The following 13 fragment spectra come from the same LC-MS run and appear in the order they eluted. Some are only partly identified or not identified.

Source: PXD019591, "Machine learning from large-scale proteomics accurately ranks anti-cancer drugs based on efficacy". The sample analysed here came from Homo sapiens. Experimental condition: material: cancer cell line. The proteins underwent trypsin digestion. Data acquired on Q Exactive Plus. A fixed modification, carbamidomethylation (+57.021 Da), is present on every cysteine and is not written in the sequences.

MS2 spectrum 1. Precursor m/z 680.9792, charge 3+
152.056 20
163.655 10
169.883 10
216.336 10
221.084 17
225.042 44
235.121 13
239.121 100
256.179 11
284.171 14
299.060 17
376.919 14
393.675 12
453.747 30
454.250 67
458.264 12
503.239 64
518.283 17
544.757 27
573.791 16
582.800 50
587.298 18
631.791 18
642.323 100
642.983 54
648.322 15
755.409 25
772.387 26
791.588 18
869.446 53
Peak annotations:
m/z 284.171: y(2)
m/z 518.283: y(4)
m/z 256.179: b(2)
m/z 642.323: b(6)
m/z 755.409: b(7)
m/z 869.446: b(8)
m/z 587.298: y(5)-H3PO4
m/z 772.387: y(7)-H3PO4
m/z 648.322: p-H3PO4+++
Match: VRPSSDLNNSTGQS[Phospho]PHHK [85%]
Protein: MAP/microtubule affinity-regulating kinase 3 (MARK3, P27448)

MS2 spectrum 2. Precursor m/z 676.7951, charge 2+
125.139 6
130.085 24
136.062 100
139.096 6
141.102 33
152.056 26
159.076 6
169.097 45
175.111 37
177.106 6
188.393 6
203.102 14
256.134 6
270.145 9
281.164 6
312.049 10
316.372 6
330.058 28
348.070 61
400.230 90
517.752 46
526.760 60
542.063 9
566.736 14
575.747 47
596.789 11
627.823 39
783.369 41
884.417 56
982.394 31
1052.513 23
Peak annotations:
m/z 400.230: y(4)
m/z 982.394: y(9)
m/z 575.747: y(11)++
m/z 203.102: b(2)
m/z 783.369: y(8)-H3PO4
m/z 884.417: y(9)-H3PO4
m/z 1052.513: y(11)-H3PO4
m/z 526.760: y(11)-H3PO4++
m/z 566.736: y(11)-H2O++
m/z 175.111: a(2)
m/z 141.102: internal-PA-CO
m/z 159.076: internal-TG
m/z 169.097: internal-PA
m/z 270.145: internal-TPA
Match: TTPATGEQS[Phospho]PGAR [90%]
Protein: NEDD4-like E3 ubiquitin-protein ligase WWP2 (WWP2, O00308)

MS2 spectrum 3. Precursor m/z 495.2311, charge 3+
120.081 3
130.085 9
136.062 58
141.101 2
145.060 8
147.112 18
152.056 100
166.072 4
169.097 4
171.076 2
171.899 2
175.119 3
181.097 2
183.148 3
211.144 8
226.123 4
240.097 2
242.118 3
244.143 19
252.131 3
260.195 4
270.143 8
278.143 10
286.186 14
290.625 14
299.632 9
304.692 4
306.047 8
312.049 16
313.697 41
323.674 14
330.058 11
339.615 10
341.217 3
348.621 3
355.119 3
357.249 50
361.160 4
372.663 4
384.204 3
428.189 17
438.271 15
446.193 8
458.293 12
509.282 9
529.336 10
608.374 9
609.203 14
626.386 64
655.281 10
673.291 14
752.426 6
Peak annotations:
m/z 147.112: y(1)
m/z 260.195: y(2)
m/z 357.249: y(3)
m/z 458.293: y(4)
m/z 529.336: y(5)
m/z 626.386: y(6)
m/z 313.697: y(6)++
m/z 244.143: b(2)
m/z 130.085: y(1)-NH3
m/z 608.374: y(6)-H2O
m/z 304.692: y(6)-H2O++
m/z 752.426: y(8)-H2O
m/z 655.281: y(13)-H2O++
m/z 428.189: b(4)-H3PO4
m/z 609.203: b(5)-H2O
m/z 348.621: b(6)-H2O++
m/z 673.291: b(7)-H3PO4
m/z 141.101: internal-PA-CO
m/z 145.060: internal-SG
m/z 169.097: internal-PA
m/z 183.148: internal-PL-CO
m/z 211.144: internal-PL
m/z 252.131: internal-PAT-H2O
m/z 270.143: internal-PAT
Match: RSS[Phospho]DTSGSPATPLK [45%]; or RS[Phospho]SDTSGSPATPLK [25%]; or RSSDTS[Phospho]GSPATPLK [10%]; or RSSDTSGS[Phospho]PATPLK [10%]
Same sequence; the site is what is uncertain.
Protein: Amyloid beta A4 precursor protein-binding family B member 1-interacting protein (APBB1IP, Q7Z5R6)

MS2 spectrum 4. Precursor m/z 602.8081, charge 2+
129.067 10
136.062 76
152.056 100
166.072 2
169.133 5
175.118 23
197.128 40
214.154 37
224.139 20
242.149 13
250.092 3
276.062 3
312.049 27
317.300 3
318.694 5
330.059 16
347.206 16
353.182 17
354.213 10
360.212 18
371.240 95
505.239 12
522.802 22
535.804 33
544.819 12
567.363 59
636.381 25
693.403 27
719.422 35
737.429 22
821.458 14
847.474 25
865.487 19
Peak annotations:
m/z 175.118: y(1)
m/z 371.240: y(3)
m/z 567.363: y(5)
m/z 242.149: b(2)
m/z 354.213: y(3)-NH3
m/z 636.381: y(6)-H3PO4
m/z 318.694: y(6)-H3PO4++
m/z 737.429: y(7)-H3PO4
m/z 865.487: y(8)-H3PO4
m/z 224.139: b(2)-H2O
m/z 353.182: b(3)-NH3
m/z 214.154: a(2)
m/z 169.133: internal-PV-CO
m/z 197.128: internal-PV
Match: QIQTS[Phospho]PVPVR [99%]
Protein: Serine/threonine-protein kinase LATS2 (LATS2, Q9NRM7)

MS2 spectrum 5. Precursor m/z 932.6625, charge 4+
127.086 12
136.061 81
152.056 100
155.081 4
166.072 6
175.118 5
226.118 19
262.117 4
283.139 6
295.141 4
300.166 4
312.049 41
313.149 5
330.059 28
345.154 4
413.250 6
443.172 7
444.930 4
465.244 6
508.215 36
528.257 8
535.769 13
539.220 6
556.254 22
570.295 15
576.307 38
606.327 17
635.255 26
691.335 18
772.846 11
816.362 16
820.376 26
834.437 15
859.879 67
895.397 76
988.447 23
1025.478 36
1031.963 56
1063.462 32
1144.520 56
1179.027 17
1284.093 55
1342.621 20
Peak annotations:
m/z 175.118: y(1)
m/z 576.307: y(5)
m/z 691.335: y(6)
m/z 820.376: y(7)
m/z 772.846: y(15)++
m/z 816.362: y(16)++
m/z 859.879: y(17)++
m/z 895.397: y(18)++
m/z 988.447: y(20)++
m/z 1031.963: y(21)++
m/z 1144.520: y(23)++
m/z 155.081: b(2)
m/z 283.139: b(3)
m/z 443.172: b(4)
m/z 556.254: b(5)
m/z 1063.462: b(10)
m/z 1179.027: y(24)-H3PO4++
m/z 1284.093: y(26)-H3PO4++
m/z 539.220: b(5)-NH3
m/z 1342.621: b(13)-H3PO4
m/z 127.086: a(2)
m/z 528.257: a(5)
m/z 226.118: internal-PQ
m/z 295.141: internal-PQS-H2O
m/z 313.149: internal-PQS
m/z 508.215: internal-PSDHA
Match: GPQCLPSDHAPLS[Phospho]PQSSVASSGSGGSEHLEDQTTAR [99%]
Protein: Protein Smaug homolog 1 (SAMD4A, Q9UPU9)

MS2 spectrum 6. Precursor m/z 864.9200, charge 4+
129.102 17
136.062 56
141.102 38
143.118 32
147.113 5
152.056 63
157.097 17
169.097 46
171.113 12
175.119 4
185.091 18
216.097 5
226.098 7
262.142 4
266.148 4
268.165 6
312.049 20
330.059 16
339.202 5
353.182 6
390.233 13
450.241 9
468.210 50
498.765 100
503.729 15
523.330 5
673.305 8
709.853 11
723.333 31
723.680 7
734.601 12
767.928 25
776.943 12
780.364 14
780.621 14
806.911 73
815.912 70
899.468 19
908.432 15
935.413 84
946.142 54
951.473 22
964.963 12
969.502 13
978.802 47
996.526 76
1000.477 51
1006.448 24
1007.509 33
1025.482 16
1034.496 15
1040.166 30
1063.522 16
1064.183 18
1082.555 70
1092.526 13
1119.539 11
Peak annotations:
m/z 147.113: y(1)
m/z 262.142: y(2)
m/z 390.233: y(3)
m/z 723.333: y(6)
m/z 935.413: y(8)
m/z 468.210: y(8)++
m/z 1006.448: y(9)
m/z 503.729: y(9)++
m/z 1119.539: y(10)
m/z 969.502: y(19)++
m/z 1082.555: y(21)++
m/z 1040.166: y(30)+++
m/z 171.113: b(2)
m/z 268.165: b(3)
m/z 339.202: b(4)
m/z 129.102: y(1)-H2O
m/z 143.118: a(2)
m/z 266.148: internal-PAP
m/z 353.182: internal-PGPT
Match: AVPAPS[Phospho]PGPTHNSPELGRPPAAGVLAPDMSDKDK [45%]; or AVPAPSPGPTHNS[Phospho]PELGRPPAAGVLAPDMSDKDK [40%]; or AVPAPSPGPT[Phospho]HNSPELGRPPAAGVLAPDMSDKDK [5%]
Same sequence; the site is what is uncertain.
Protein: Protein FAM83H (FAM83H, Q6ZRV2)

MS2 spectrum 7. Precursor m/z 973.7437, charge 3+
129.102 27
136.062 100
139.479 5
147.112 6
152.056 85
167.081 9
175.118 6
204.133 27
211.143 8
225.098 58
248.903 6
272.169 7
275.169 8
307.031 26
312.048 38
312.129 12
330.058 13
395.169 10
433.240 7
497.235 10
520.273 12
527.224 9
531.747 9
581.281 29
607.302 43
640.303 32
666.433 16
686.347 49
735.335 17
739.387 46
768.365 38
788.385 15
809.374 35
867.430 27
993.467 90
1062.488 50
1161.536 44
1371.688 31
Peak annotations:
m/z 147.112: y(1)
m/z 204.133: y(2)
m/z 275.169: y(3)
m/z 433.240: y(5)
m/z 520.273: y(6)
m/z 607.302: y(7)
m/z 809.374: y(9)
m/z 993.467: y(11)
m/z 497.235: y(11)++
m/z 735.335: y(15)++
m/z 225.098: b(2)
m/z 312.129: b(3)
m/z 527.224: b(6)
m/z 640.303: b(7)
m/z 768.365: b(8)
m/z 129.102: y(1)-H2O
m/z 1062.488: y(12)-H3PO4
m/z 531.747: y(12)-H3PO4++
m/z 581.281: y(13)-H3PO4++
m/z 1371.688: y(15)-H3PO4
m/z 686.347: y(15)-H3PO4++
m/z 395.169: b(4)-H2O
m/z 211.143: internal-PL
Match: SHSTGGLQDTGNQS[Phospho]PLVS[Phospho]PSAMSSSAAGK [85%]; or SHSTGGLQDT[Phospho]GNQSPLVS[Phospho]PSAMSSSAAGK [15%]
Same sequence; the site is what is uncertain.
Protein: Neuron navigator 3 (NAV3, Q8IVL0)

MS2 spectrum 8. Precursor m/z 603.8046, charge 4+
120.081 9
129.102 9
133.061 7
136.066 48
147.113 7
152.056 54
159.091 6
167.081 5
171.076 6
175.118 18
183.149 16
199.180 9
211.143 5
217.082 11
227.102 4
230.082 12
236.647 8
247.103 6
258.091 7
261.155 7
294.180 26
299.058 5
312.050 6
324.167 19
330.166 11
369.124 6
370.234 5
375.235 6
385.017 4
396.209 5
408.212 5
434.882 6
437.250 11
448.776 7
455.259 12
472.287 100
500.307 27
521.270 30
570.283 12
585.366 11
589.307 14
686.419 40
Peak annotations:
m/z 175.118: y(1)
m/z 375.235: y(3)
m/z 472.287: y(4)
m/z 236.647: y(4)++
m/z 585.366: y(5)
m/z 686.419: y(6)
m/z 448.776: y(8)++
m/z 324.167: b(3)
m/z 437.250: b(4)
m/z 455.259: y(4)-NH3
Match: SVHIST[Phospho]PEKEPCAPLTIPSIR [70%]; or SVHIS[Phospho]TPEKEPCAPLTIPSIR [20%]
Same sequence; the site is what is uncertain.
Protein: Protein ITPRID2 (ITPRID2, P28290)

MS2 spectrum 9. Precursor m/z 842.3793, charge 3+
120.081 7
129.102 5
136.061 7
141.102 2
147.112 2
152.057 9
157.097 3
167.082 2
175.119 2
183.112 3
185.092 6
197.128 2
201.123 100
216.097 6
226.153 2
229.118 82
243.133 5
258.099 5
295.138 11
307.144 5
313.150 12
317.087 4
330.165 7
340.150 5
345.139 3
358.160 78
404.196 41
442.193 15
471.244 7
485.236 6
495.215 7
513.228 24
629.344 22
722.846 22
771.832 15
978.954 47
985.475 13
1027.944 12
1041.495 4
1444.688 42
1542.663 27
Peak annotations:
m/z 147.112: y(1)
m/z 307.144: y(2)
m/z 404.196: y(3)
m/z 629.344: y(5)
m/z 1542.663: y(13)
m/z 771.832: y(13)++
m/z 1027.944: y(18)++
m/z 229.118: b(2)
m/z 358.160: b(3)
m/z 471.244: b(4)
m/z 129.102: y(1)-H2O
m/z 985.475: y(9)-H3PO4
m/z 1444.688: y(13)-H3PO4
m/z 722.846: y(13)-H3PO4++
m/z 978.954: y(18)-H3PO4++
m/z 340.150: b(3)-H2O
m/z 201.123: a(2)
m/z 330.165: a(3)
m/z 157.097: internal-PS-CO
m/z 167.082: internal-PS-H2O
m/z 185.092: internal-PS
m/z 216.097: internal-SQ
m/z 226.153: internal-PK
m/z 243.133: internal-LE
m/z 295.138: internal-PSQ-H2O
m/z 313.150: internal-PSQ
m/z 345.139: internal-SQE
m/z 442.193: internal-PSQE
m/z 513.228: internal-PSQEA
m/z 120.081: imm F
Match: DLELPSQEAPSFQGTES[Phospho]PKPCK [75%]; or DLELPSQEAPSFQGT[Phospho]ESPKPCK [10%]
Same sequence; the site is what is uncertain.
Protein: Inactive rhomboid protein 2 (RHBDF2, Q6PJF5)

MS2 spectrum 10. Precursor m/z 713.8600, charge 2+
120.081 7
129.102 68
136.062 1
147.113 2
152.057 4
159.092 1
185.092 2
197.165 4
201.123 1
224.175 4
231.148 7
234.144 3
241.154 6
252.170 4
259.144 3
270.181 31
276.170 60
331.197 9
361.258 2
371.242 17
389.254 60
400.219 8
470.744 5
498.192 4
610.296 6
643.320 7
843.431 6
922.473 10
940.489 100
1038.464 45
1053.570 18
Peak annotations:
m/z 147.113: y(1)
m/z 234.144: y(2)
m/z 331.197: y(3)
m/z 498.192: y(4)
m/z 1038.464: y(9)
m/z 276.170: b(2)
m/z 389.254: b(3)
m/z 129.102: y(1)-H2O
m/z 400.219: y(4)-H3PO4
m/z 643.320: y(6)-H3PO4
m/z 843.431: y(8)-H3PO4
m/z 940.489: y(9)-H3PO4
m/z 470.744: y(9)-H3PO4++
m/z 1053.570: y(10)-H3PO4
m/z 259.144: b(2)-NH3
m/z 371.242: b(3)-H2O
m/z 361.258: a(3)
m/z 185.092: internal-PS
m/z 201.123: internal-SL
m/z 120.081: imm F
m/z 159.092: imm W
Match: FKIPSLGWS[Phospho]PSK [98%]
Protein: Protein AHNAK2 (AHNAK2, Q8IVF2)

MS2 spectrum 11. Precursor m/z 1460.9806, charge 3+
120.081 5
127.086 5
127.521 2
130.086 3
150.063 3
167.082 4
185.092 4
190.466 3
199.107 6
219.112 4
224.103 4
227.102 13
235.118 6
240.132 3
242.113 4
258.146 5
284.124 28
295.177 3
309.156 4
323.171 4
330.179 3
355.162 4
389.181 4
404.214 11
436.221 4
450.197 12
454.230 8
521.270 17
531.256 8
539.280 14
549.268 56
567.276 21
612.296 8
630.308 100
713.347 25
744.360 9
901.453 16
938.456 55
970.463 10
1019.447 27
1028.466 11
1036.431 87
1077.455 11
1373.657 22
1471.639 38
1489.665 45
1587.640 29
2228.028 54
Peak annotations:
m/z 404.214: y(3)
m/z 630.308: y(5)
m/z 1036.431: y(8)
m/z 1587.640: y(13)
m/z 1077.455: y(19)++
m/z 219.112: b(2)
m/z 901.453: b(8)
m/z 2228.028: b(21)
m/z 130.086: y(1)-NH3
m/z 258.146: y(2)-H2O
m/z 612.296: y(5)-H2O
m/z 713.347: y(6)-H3PO4
m/z 938.456: y(8)-H3PO4
m/z 1489.665: y(13)-H3PO4
m/z 1028.466: y(19)-H3PO4++
m/z 389.181: b(4)-H2O
m/z 167.082: internal-PS-H2O
m/z 185.092: internal-PS
m/z 199.107: internal-PT
m/z 224.103: internal-GPS-H2O
m/z 227.102: internal-PE
m/z 235.118: internal-PH
m/z 242.113: internal-GPS
m/z 284.124: internal-PEG
m/z 355.162: internal-PEQ
m/z 567.276: internal-PEGPSV
m/z 120.081: imm F
Match: FATSLPHFPGCAGPTEDELSLPEGPSVPSS[Phospho]SLPQT[Phospho]PEQEK [25%]; or FATSLPHFPGCAGPTEDELSLPEGPSVPS[Phospho]SSLPQT[Phospho]PEQEK [20%]; or FATSLPHFPGCAGPTEDELSLPEGPSVPSSS[Phospho]LPQT[Phospho]PEQEK [15%]
Same sequence; the site is what is uncertain.

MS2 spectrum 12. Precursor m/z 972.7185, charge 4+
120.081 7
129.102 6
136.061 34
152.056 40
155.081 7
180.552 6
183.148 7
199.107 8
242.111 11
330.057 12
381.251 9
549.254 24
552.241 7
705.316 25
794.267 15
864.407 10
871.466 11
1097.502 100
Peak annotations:
m/z 1097.502: y(10)
m/z 549.254: y(10)++
m/z 705.316: y(14)++
m/z 155.081: internal-GP
m/z 199.107: internal-PT
m/z 242.111: internal-PGS
m/z 381.251: internal-IGIP
Match: ENSGSSSIGIPIAVPTPS[Phospho]PPTIGPAAPGSAPGSQYGTMTR [15%]; or ENSGSSS[Phospho]IGIPIAVPTPSPPTIGPAAPGSAPGSQYGTMTR [10%]; or ENS[Phospho]GSSSIGIPIAVPTPSPPTIGPAAPGSAPGSQYGTMTR [10%]; or ENSGSS[Phospho]SIGIPIAVPTPSPPTIGPAAPGSAPGSQYGTMTR [10%]
Same sequence; the site is what is uncertain.

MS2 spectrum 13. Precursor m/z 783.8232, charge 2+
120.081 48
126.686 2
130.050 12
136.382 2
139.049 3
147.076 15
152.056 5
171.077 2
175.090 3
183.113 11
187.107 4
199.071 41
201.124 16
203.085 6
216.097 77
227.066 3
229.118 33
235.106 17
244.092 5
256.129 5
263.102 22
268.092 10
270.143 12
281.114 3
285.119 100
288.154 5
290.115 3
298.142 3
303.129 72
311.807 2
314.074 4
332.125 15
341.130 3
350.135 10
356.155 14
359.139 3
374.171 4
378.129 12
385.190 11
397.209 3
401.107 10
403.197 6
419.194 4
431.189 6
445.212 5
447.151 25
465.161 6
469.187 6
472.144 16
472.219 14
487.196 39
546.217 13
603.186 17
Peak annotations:
m/z 147.076: y(1)
m/z 314.074: y(2)
m/z 401.107: y(3)
m/z 472.144: y(4)
m/z 603.186: y(5)
m/z 229.118: b(2)
m/z 130.050: y(1)-NH3
m/z 216.097: y(2)-H3PO4
m/z 303.129: y(3)-H3PO4
m/z 374.171: y(4)-H3PO4
m/z 201.124: a(2)
m/z 175.090: internal-MA-CO
m/z 187.107: internal-SV
m/z 203.085: internal-MA
m/z 235.106: internal-DF-CO
m/z 263.102: internal-DF
m/z 270.143: internal-SSI-H2O
m/z 288.154: internal-SSI
m/z 290.115: internal-MAS
m/z 332.125: internal-FDS-H2O
m/z 350.135: internal-FDS
m/z 378.129: internal-DFD
m/z 419.194: internal-SSIM
m/z 465.161: internal-DFDS
m/z 120.081: imm F
Match: IDFDSVSSIMASS[Phospho]Q [90%]
Protein: Eukaryotic translation initiation factor 3 subunit K (EIF3K, Q9UBQ5)